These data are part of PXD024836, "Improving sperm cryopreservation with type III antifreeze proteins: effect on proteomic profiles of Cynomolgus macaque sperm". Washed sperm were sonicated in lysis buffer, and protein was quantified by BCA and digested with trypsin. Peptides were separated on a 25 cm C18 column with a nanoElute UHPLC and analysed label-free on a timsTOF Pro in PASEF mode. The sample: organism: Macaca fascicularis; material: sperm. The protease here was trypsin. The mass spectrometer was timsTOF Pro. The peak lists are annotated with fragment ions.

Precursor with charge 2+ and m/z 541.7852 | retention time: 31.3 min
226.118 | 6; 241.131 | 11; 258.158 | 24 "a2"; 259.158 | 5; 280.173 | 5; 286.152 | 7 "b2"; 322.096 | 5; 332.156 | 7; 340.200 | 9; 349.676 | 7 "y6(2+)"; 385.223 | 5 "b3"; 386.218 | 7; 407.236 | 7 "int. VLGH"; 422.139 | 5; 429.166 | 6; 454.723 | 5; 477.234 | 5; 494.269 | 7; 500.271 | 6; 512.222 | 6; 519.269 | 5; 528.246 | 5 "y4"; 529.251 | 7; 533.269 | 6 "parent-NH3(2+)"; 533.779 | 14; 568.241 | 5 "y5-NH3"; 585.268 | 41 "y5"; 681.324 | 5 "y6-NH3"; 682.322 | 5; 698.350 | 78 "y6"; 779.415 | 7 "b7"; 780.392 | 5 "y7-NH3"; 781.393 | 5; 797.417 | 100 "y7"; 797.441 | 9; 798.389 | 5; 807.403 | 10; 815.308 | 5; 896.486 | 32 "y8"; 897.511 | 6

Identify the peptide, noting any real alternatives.
1) WVVLGHSER: 0.99